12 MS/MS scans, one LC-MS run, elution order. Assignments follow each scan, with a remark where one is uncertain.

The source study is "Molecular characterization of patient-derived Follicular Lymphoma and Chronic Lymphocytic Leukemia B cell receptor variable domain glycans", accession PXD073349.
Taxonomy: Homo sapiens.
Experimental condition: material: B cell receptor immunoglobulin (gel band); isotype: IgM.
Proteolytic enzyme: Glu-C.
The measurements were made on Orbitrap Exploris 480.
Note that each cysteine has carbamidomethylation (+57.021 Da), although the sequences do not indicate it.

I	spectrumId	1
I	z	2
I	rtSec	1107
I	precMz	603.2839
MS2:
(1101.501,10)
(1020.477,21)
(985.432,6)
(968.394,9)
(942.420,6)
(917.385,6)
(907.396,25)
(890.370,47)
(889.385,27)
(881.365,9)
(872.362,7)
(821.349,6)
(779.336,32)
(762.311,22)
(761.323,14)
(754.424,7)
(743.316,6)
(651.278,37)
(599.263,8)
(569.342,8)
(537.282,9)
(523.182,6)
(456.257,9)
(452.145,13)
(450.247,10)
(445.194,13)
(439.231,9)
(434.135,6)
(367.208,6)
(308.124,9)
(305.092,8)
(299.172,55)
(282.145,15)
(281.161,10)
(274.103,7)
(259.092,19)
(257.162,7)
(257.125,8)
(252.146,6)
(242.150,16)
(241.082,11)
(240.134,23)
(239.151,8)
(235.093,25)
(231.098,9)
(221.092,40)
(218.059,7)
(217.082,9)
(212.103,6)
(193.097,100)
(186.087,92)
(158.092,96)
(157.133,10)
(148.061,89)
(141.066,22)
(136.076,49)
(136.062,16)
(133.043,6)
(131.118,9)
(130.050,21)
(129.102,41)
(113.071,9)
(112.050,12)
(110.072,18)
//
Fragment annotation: 148.061 (y_1 +E) | 235.093 (y_2 +S) | 452.145 (y_4 +CG) | 523.182 (y_5 +A) | 651.278 (y_6 +K) | 779.336 (y_7 +Q) | 907.396 (y_8 +Q) | 1020.477 (y_9 +L) | 186.087 (b_2 +NA) | 299.172 (b_3 +L) | 754.424 (b_7) | 130.050 (y_1-H2O) | 217.082 (y_2-H2O) | 274.103 (y_3-H2O) | 434.135 (y_4-H2O) | 761.323 (y_7-H2O) | 762.311 (y_7-NH3) | 889.385 (y_8-H2O) | 890.370 (y_8-NH3) | 445.194 (y_8-H2O 2+) | 281.161 (b_3-H2O) | 282.145 (b_3-NH3) | 537.282 (b_5-H2O) | 158.092 (a_2) | 218.059 (int. CG) | 242.150 (int. LQ) | 257.125 (int. QQ) | 257.162 (int. QK) | 305.092 (int. CGS) | 456.257 (int. QQKA) | 133.043 (immonium C(cam))
Top hit: NALQQKACGSE [very strong, 99%]
Modified residues: only the fixed ones | Error: +2.2 ppm | Explained intensity: 59% | Cleavages seen: 8 of 10 | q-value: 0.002 | From protein: Desmoplakin (DSP, P15924) | Location: 1273-1283 | Measured neutral mass: 1204.553 Da

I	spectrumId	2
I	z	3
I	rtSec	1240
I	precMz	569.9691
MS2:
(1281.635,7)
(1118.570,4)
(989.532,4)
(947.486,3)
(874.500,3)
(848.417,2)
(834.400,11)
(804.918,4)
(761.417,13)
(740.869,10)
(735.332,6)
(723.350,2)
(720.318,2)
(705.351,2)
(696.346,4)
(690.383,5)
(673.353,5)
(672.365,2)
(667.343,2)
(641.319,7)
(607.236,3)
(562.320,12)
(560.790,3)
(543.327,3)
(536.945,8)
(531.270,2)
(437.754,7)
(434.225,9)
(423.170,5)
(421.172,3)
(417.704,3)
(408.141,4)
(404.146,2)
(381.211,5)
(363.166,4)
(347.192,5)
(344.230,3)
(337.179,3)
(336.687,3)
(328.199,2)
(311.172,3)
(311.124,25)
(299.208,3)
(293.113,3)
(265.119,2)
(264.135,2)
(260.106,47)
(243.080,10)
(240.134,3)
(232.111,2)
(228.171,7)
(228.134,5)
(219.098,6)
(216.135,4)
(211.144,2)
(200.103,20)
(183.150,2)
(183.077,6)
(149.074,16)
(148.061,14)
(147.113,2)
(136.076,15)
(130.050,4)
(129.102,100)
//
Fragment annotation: 148.061 (y_1 +E) | 219.098 (y_2 +A) | 347.192 (y_3 +K) | 434.225 (y_4 +S) | 562.320 (y_5 +K) | 690.383 (y_6 +Q) | 761.417 (y_7 +A) | 381.211 (y_7 2+) | 874.500 (y_8 +I) | 437.754 (y_8 2+) | 989.532 (y_9 +D) | 1118.570 (y_10 +E) | 1281.635 (y_11 +Y) | 641.319 (y_11 2+) | 705.351 (y_12 2+ +Q) | 740.869 (y_13 2+ +A) | 804.918 (y_14 2+ +K) | 536.945 (y_14 3+) | 228.171 (b_2 +VK) | 299.208 (b_3 +A) | 834.400 (b_7) | 417.704 (b_7 2+) | 947.486 (b_8 +I) | 130.050 (y_1-H2O) | 672.365 (y_6-H2O) | 673.353 (y_6-NH3) | 336.687 (y_6-H2O 2+) | 337.179 (y_6-NH3 2+) | 696.346 (y_12-H2O 2+) | 211.144 (b_2-NH3) | 328.199 (int. KAQ) | 344.230 (int. KSK) | 363.166 (int. AQY) | 408.141 (int. YED) | 421.172 (int. QYE) | 136.076 (immonium Y)
Top hit: VKAQYEDIAQKSKAE [very strong, 99%]
Modified residues: none | Error: +0.9 ppm | Explained intensity: 42% | Cleavages seen: 14 of 14 | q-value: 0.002 | From protein: Keratin, type II cytoskeletal 1 (KRT1, P04264) | Location: 354-368 | Measured neutral mass: 1706.885 Da

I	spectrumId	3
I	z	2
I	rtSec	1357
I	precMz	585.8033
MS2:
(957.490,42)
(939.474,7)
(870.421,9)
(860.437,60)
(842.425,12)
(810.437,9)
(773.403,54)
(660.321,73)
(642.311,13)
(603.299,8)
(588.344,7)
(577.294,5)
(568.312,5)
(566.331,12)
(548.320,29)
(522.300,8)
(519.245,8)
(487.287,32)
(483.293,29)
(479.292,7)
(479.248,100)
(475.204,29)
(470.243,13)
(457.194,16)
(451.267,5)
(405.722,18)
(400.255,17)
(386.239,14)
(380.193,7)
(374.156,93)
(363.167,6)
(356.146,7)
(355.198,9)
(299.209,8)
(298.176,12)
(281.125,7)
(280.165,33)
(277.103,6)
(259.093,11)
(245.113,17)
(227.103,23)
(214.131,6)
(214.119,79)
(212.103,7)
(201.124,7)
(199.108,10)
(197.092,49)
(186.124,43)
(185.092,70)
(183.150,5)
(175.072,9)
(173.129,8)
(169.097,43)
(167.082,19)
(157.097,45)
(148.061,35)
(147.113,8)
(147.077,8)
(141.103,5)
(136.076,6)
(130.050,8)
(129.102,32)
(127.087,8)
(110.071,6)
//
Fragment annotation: 148.061 (y_1 +E) | 277.103 (y_2 +E) | 374.156 (y_3 +P) | 475.204 (y_4 +T) | 603.299 (y_5 +K) | 660.321 (y_6 +G) | 773.403 (y_7 +L) | 860.437 (y_8 +S) | 957.490 (y_9 +P) | 479.248 (y_9 2+) | 214.119 (b_2 +VN) | 568.312 (b_6) | 130.050 (y_1-H2O) | 259.093 (y_2-H2O) | 356.146 (y_3-H2O) | 457.194 (y_4-H2O) | 642.311 (y_6-H2O) | 842.425 (y_8-H2O) | 939.474 (y_9-H2O) | 470.243 (y_9-H2O 2+) | 197.092 (b_2-NH3) | 380.193 (b_4-H2O) | 186.124 (a_2) | 577.294 (parent-NH3 2+) | 157.097 (int. PS-CO) | 167.082 (int. PS-H2O) | 173.129 (int. SL-CO) | 185.092 (int. PS) | 199.108 (int. TP) | 201.124 (int. SL) | 212.103 (int. NP) | 227.103 (int. PE) | 280.165 (int. PSL-H2O) | 298.176 (int. PSL) | 299.209 (int. LGK) | 355.198 (int. PSLG) | 386.239 (int. SLGK) | 400.255 (int. LGKT) | 483.293 (int. PSLGK)
Top hit: VNPSLGKTPEE [very strong, 99%]
Modified residues: none | Error: -0.7 ppm | Explained intensity: 78% | Cleavages seen: 9 of 10 | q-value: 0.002 | From protein: Arginase-1 (ARG1, P05089) | Location: 278-288 | Measured neutral mass: 1169.592 Da

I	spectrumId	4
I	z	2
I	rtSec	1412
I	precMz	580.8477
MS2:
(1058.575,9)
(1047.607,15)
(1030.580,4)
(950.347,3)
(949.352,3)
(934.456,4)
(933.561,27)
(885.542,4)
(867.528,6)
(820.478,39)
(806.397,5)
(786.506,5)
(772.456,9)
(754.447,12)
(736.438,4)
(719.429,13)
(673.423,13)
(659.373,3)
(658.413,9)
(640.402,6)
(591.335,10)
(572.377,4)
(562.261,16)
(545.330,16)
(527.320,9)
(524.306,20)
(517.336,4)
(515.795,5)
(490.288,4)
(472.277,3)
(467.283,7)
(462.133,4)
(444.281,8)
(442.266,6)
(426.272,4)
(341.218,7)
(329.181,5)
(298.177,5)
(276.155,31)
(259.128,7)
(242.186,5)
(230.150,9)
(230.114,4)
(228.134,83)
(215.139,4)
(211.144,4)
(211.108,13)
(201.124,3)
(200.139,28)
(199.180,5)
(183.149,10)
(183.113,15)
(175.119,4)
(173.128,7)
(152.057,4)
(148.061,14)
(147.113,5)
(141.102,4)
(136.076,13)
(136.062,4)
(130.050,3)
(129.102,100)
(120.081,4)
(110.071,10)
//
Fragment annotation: 148.061 (y_1 +E) | 276.155 (y_2 +K) | 490.288 (y_4 +TI) | 591.335 (y_5 +T) | 719.429 (y_6 +K) | 820.478 (y_7 +T) | 933.561 (y_8 +I) | 467.283 (y_8 2+) | 1047.607 (y_9 +N) | 524.306 (y_9 2+) | 228.134 (b_2 +IN) | 341.218 (b_3 +I) | 442.266 (b_4 +T) | 772.456 (b_7 +KTT) | 885.542 (b_8 +I) | 130.050 (y_1-H2O) | 259.128 (y_2-NH3) | 472.277 (y_4-H2O) | 1030.580 (y_9-NH3) | 515.795 (y_9-NH3 2+) | 211.108 (b_2-NH3) | 754.447 (b_7-H2O) | 867.528 (b_8-H2O) | 200.139 (a_2) | 215.139 (int. IT) | 230.150 (int. TK) | 242.186 (int. IK) | 329.181 (int. NIT) | 444.281 (int. ITKT)
Top hit: INITKTTIKE [very strong, 99%]
Modified residues: none | Error: -0.3 ppm | Explained intensity: 55% | Cleavages seen: 9 of 9 | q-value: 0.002 | From protein: Desmoplakin (DSP, P15924) | Location: 1214-1223 | Measured neutral mass: 1159.681 Da

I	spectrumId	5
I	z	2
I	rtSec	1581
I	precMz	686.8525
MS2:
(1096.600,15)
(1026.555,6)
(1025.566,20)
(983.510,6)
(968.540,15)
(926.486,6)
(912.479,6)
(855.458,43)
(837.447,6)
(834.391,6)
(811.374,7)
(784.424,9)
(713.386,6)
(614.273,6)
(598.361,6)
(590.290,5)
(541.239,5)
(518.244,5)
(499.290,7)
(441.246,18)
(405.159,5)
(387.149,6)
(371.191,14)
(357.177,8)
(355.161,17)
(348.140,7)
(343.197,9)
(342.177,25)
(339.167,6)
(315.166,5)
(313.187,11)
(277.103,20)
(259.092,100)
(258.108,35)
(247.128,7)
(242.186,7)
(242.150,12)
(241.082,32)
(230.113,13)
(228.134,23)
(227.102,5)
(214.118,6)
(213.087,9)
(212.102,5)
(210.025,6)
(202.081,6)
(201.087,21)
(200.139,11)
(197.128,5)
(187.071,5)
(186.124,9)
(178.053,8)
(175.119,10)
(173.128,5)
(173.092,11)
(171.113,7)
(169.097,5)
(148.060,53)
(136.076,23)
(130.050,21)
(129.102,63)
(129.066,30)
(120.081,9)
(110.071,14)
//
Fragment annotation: 148.060 (y_1 +E) | 277.103 (y_2 +E) | 348.140 (y_3 +A) | 405.159 (y_4 +G) | 518.244 (y_5 +L) | 242.186 (b_2 +LK) | 499.290 (b_4 +EQ) | 598.361 (b_5 +V) | 713.386 (b_6 +D) | 784.424 (b_7 +A) | 855.458 (b_8 +A) | 968.540 (b_9 +L) | 1025.566 (b_10 +G) | 1096.600 (b_11 +A) | 130.050 (y_1-H2O) | 259.092 (y_2-H2O) | 387.149 (y_4-H2O) | 837.447 (b_8-H2O) | 242.150 (int. ALG) | 258.108 (int. DAA) | 313.187 (int. AALG) | 339.167 (int. EQV-H2O) | 357.177 (int. EQV) | 371.191 (int. DAAL)
Top hit: LKEQVDAALGAEE [very strong, 99%]
Modified residues: none | Error: +1.7 ppm | Explained intensity: 48% | Cleavages seen: 10 of 12 | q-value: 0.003 | From protein: Dynactin subunit 1 (DCTN1, Q14203) | Location: 426-438 | Measured neutral mass: 1371.690 Da

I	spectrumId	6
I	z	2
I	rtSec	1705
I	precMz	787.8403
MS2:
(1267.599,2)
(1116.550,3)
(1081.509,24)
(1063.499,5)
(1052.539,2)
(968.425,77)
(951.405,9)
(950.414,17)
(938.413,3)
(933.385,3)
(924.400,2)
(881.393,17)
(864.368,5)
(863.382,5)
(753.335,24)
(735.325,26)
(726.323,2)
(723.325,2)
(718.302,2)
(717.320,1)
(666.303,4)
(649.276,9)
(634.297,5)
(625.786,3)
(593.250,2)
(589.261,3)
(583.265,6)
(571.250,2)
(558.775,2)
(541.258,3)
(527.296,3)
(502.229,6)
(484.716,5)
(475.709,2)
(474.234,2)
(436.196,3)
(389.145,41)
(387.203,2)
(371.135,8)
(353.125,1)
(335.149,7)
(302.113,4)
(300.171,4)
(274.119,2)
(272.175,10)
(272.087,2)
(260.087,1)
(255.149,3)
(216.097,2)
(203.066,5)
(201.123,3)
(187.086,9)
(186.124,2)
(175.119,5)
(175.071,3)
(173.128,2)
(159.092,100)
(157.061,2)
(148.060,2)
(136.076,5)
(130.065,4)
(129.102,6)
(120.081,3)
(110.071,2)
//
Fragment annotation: no assignments
Top hit: no confident match
Measured neutral mass: 1573.666 Da

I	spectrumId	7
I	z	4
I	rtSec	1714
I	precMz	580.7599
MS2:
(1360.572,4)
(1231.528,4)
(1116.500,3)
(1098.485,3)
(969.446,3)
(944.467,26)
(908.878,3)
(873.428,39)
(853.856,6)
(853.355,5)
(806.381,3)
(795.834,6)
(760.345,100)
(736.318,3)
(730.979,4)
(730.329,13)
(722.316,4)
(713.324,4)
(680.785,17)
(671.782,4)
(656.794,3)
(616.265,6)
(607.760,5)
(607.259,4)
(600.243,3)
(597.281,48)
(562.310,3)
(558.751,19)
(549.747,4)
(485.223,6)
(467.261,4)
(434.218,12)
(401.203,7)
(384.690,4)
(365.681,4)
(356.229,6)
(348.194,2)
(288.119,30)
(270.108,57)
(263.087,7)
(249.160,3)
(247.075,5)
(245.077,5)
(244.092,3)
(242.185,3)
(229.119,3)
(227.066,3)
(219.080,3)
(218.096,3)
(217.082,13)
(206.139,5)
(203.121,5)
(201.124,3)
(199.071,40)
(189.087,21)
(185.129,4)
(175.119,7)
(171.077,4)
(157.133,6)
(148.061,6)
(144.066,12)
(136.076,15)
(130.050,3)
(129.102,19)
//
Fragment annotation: 148.061 (y_1 +E) | 263.087 (y_2 +D) | 1116.500 (y_8) | 558.751 (y_8 2+) | 1231.528 (y_9 +D) | 616.265 (y_9 2+) | 1360.572 (y_10 +E) | 680.785 (y_10 2+) | 730.329 (y_11 2+ +V) | 795.834 (y_12 2+ +M) | 853.355 (y_13 2+ +D) | 736.318 (y_17 3+) | 242.185 (b_2 +LK) | 356.229 (b_3 +N) | 365.681 (b_6 2+ +MQD) | 130.050 (y_1-H2O) | 245.077 (y_2-H2O) | 1098.485 (y_8-H2O) | 549.747 (y_8-H2O 2+) | 607.259 (y_9-H2O 2+) | 607.760 (y_9-NH3 2+) | 671.782 (y_10-H2O 2+) | 908.878 (y_14-NH3 2+) | 713.324 (b_6-NH3) | 434.218 (int. YRN) | 562.310 (int. YRNK) | 136.076 (immonium Y) | 853.856 (y_13 2+ M+1)
Top hit: LKNMQDMVEDYRNKYEDE [very strong, 99%]
Modified residues: none | Error: -1.8 ppm | Explained intensity: 26% | Cleavages seen: 11 of 17 | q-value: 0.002 | From protein: Keratin, type II cytoskeletal 1 (KRT1, P04264) | Location: 256-273 | Measured neutral mass: 2319.010 Da

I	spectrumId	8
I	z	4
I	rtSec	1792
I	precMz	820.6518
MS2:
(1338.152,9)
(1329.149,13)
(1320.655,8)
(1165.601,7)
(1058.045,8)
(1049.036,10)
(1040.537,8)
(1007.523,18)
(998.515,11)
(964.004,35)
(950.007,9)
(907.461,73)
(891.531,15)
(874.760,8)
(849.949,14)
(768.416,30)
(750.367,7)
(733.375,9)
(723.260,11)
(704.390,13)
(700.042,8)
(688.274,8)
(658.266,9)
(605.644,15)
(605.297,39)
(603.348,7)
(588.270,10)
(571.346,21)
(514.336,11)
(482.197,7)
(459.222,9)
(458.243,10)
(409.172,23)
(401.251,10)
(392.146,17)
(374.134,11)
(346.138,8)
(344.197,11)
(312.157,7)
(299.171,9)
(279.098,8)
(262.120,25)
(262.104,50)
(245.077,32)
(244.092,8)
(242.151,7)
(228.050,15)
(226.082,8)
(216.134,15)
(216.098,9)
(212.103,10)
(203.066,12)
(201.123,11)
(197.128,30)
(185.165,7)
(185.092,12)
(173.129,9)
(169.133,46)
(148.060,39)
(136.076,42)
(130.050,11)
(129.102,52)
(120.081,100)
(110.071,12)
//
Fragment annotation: 148.060 (y_1 +E) | 262.104 (y_2 +N) | 409.172 (y_3 +F) | 605.297 (y_5 +PV) | 216.134 (b_2 +SK) | 401.251 (b_4 +GK) | 514.336 (b_5 +I) | 891.531 (b_8 +TYL) | 603.348 (b_11 2+ +KGE) | 704.390 (b_13 2+ +AM) | 768.416 (b_14 2+ +Q) | 849.949 (b_15 2+ +Y) | 907.461 (b_16 2+ +D) | 964.004 (b_17 2+ +L) | 1007.523 (b_18 2+ +S) | 1058.045 (b_19 2+ +T) | 1165.601 (b_22 2+ +TGG) | 1338.152 (b_26 2+) | 130.050 (y_1-H2O) | 244.092 (y_2-H2O) | 245.077 (y_2-NH3) | 392.146 (y_3-NH3) | 588.270 (y_5-NH3) | 998.515 (b_18-H2O 2+) | 1049.036 (b_19-H2O 2+) | 1329.149 (b_26-H2O 2+) | 169.133 (int. PV-CO) | 173.129 (int. LS-CO) | 185.092 (int. SP) | 197.128 (int. PV) | 201.123 (int. LS) | 216.098 (int. TGG) | 262.120 (int. FN) | 279.098 (int. YD) | 344.197 (int. PVF) | 346.138 (int. NSGS) | 458.243 (int. PVFN) | 120.081 (immonium F) | 136.076 (immonium Y)
Top hit: SKGKITYLKGEAMQYDLSTTGGNSGSPVFNE [very strong, 99%]
Modified residues: none | Error: +0.5 ppm | Explained intensity: 75% | Cleavages seen: 17 of 30 | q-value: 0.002 | From protein: Glutamyl endopeptidase (sspA, P0C1U8) | Location: 214-244 | Measured neutral mass: 3278.578 Da

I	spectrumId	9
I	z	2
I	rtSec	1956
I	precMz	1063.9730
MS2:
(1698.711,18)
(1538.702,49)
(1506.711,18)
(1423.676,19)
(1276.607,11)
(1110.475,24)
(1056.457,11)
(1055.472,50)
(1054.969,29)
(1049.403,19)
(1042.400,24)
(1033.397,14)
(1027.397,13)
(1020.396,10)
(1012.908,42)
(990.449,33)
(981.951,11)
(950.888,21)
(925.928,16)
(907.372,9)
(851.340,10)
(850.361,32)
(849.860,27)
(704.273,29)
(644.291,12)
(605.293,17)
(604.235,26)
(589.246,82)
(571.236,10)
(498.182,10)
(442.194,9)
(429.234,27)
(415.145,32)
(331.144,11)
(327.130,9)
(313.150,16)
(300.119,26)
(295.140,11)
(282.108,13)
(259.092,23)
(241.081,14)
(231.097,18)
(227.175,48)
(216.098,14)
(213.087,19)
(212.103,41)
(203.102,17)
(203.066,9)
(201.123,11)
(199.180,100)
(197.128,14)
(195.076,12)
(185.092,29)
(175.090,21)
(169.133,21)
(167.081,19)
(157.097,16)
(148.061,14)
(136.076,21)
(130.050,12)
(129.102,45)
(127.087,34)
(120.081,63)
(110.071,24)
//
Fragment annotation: 148.061 (y_1 +E) | 589.246 (y_5) | 704.273 (y_6 +D) | 851.340 (y_7 +F) | 1698.711 (y_15) | 849.860 (y_15 2+) | 907.372 (y_16 2+ +D) | 950.888 (y_17 2+ +S) | 227.175 (b_2 +IL) | 429.234 (b_4 +SD) | 1276.607 (b_12) | 1423.676 (b_13 +F) | 1538.702 (b_14 +D) | 925.928 (b_17 2+ +PNT) | 990.449 (b_18 2+ +E) | 130.050 (y_1-H2O) | 259.092 (y_2-H2O) | 571.236 (y_5-H2O) | 199.180 (a_2) | 1054.969 (parent-H2O 2+) | 157.097 (int. PS-CO) | 167.081 (int. PS-H2O) | 185.092 (int. PS) | 201.123 (int. LS) | 203.066 (int. SD) | 203.102 (int. TE-CO) | 212.103 (int. PN) | 213.087 (int. DP) | 216.098 (int. NT) | 231.097 (int. TE) | 282.108 (int. SDP-H2O) | 295.140 (int. PNT-H2O) | 300.119 (int. SDP) | 313.150 (int. PNT) | 327.130 (int. DPN) | 415.145 (int. DPSD) | 442.194 (int. PNTE) | 644.291 (int. PSDDTK) | 120.081 (immonium F) | 850.361 (y_15 2+ M+1) | 1055.472 (parent-H2O 2+ M+1)
Top hit: ILSDPSDDTKGFFDPNTEE [strong, 90%]
Modified residues: none | Error: -0.6 ppm | Explained intensity: 70% | Cleavages seen: 8 of 18 | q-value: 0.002 | From protein: Desmoplakin (DSP, P15924) | Location: 2404-2422 | Measured neutral mass: 2125.931 Da

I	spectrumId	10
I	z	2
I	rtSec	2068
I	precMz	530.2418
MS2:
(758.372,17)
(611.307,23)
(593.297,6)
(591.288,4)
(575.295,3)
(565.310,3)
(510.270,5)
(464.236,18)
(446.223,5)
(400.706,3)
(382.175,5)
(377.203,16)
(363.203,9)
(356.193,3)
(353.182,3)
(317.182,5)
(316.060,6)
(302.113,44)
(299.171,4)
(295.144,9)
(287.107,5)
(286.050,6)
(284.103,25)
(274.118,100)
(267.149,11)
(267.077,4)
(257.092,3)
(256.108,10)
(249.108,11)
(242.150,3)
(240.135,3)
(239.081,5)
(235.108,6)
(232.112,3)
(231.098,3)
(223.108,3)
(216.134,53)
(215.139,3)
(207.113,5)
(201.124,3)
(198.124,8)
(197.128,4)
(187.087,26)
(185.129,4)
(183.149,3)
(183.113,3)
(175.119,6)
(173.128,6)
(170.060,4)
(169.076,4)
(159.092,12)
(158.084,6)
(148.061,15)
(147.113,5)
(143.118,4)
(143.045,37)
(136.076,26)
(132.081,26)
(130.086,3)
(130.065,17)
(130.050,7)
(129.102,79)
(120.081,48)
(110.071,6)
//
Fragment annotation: 148.061 (y_1 +E) | 249.108 (y_2 +T) | 377.203 (y_3 +K) | 464.236 (y_4 +S) | 611.307 (y_5 +F) | 758.372 (y_6 +F) | 302.113 (b_2 +DW) | 130.050 (y_1-H2O) | 231.098 (y_2-H2O) | 446.223 (y_4-H2O) | 593.297 (y_5-H2O) | 284.103 (b_2-H2O) | 274.118 (a_2) | 198.124 (int. SK-H2O) | 207.113 (int. FS-CO) | 216.134 (int. SK) | 235.108 (int. FS) | 267.149 (int. FF-CO) | 295.144 (int. FF) | 299.171 (int. SKT-H2O) | 317.182 (int. SKT) | 363.203 (int. FSK) | 382.175 (int. FFS) | 510.270 (int. FFSK) | 120.081 (immonium F) | 159.092 (immonium W)
Top hit: DWFFSKTE [very strong, 99%]
Modified residues: none | Error: -1.8 ppm | Explained intensity: 58% | Cleavages seen: 6 of 7 | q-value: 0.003 | From protein: Keratin, type I cytoskeletal 17 (KRT17, Q04695) | Location: 273-280 | Measured neutral mass: 1058.469 Da

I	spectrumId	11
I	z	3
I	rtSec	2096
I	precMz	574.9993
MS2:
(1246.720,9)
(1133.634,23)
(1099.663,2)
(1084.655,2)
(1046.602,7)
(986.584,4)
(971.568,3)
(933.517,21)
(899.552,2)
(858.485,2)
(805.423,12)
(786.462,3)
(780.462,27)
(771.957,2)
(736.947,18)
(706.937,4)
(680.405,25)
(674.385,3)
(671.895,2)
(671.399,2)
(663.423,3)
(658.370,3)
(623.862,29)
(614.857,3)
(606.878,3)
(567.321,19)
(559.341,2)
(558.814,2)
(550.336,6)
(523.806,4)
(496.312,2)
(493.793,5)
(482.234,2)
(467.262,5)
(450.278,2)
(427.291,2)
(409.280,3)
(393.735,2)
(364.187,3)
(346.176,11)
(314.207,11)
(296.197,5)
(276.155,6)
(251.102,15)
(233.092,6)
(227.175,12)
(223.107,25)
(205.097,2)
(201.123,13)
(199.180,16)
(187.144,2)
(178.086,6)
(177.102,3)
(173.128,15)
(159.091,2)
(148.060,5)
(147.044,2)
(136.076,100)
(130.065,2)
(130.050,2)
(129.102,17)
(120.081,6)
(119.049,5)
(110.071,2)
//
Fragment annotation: 148.060 (y_1 +E) | 276.155 (y_2 +K) | 674.385 (y_5 +RLE) | 805.423 (y_6 +M) | 933.517 (y_7 +K) | 467.262 (y_7 2+) | 1046.602 (y_8 +I) | 523.806 (y_8 2+) | 1133.634 (y_9 +S) | 567.321 (y_9 2+) | 1246.720 (y_10 +L) | 623.862 (y_10 2+) | 680.405 (y_11 2+ +L) | 736.947 (y_12 2+ +L) | 780.462 (y_13 2+ +S) | 251.102 (b_2 +YS) | 364.187 (b_3 +L) | 130.050 (y_1-H2O) | 614.857 (y_10-H2O 2+) | 671.399 (y_11-H2O 2+) | 671.895 (y_11-NH3 2+) | 771.957 (y_13-NH3 2+) | 233.092 (b_2-H2O) | 346.176 (b_3-H2O) | 223.107 (a_2) | 173.128 (int. SL-CO) | 199.180 (int. LL-CO) | 201.123 (int. SL) | 227.175 (int. LL) | 296.197 (int. SLL-H2O) | 314.207 (int. SLL) | 427.291 (int. SLLL) | 136.076 (immonium Y)
Top hit: YSLLLSIKMRLEKE [very strong, 99%]
Modified residues: none | Error: +0.6 ppm | Explained intensity: 82% | Cleavages seen: 11 of 13 | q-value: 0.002 | From protein: Keratin, type I cytoskeletal 9 (KRT9, P35527) | Location: 437-450 | Measured neutral mass: 1721.976 Da

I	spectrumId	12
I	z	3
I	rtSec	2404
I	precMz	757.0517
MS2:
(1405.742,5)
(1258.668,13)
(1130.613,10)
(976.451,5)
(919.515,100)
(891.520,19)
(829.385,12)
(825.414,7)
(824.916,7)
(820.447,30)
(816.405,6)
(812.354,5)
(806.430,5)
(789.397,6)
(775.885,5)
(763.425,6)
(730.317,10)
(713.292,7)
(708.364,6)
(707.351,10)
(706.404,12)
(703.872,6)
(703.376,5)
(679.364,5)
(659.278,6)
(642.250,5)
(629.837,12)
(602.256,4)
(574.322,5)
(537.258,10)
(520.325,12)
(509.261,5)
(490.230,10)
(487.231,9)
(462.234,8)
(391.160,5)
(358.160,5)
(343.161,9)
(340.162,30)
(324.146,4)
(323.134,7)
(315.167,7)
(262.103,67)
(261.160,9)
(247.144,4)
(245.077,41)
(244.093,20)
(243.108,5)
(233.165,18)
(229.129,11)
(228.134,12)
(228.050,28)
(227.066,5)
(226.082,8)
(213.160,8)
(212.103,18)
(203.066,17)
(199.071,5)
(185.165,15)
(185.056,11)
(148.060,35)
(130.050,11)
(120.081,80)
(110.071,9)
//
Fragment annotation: 148.060 (y_1 +E) | 262.103 (y_2 +N) | 213.160 (b_2 +VI) | 520.325 (b_5 +GIH) | 706.404 (b_6 +W) | 763.425 (b_7 +G) | 820.447 (b_8 +G) | 919.515 (b_9 +V) | 1130.613 (b_11 +PN) | 789.397 (b_15 2+) | 824.916 (b_16 2+ +A) | 130.050 (y_1-H2O) | 244.093 (y_2-H2O) | 245.077 (y_2-NH3) | 358.160 (y_3-NH3) | 816.405 (b_16-NH3 2+) | 185.165 (a_2) | 891.520 (a_9) | 212.103 (int. PN) | 228.134 (int. IN) | 233.165 (int. FI-CO) | 243.108 (int. NGA) | 247.144 (int. VF) | 261.160 (int. FI) | 324.146 (int. HW) | 391.160 (int. NEF) | 602.256 (int. PNEFN) | 659.278 (int. PNEFNG) | 110.071 (immonium H) | 120.081 (immonium F) | 825.414 (b_16 2+ M+1)
Top hit: VIGIHWGGVPNEFNGAVFINE [very strong, 99%]
Modified residues: none | Error: +0.2 ppm | Explained intensity: 66% | Cleavages seen: 11 of 20 | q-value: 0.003 | From protein: Glutamyl endopeptidase (sspA, P0C1U8) | Location: 248-268 | Measured neutral mass: 2268.133 Da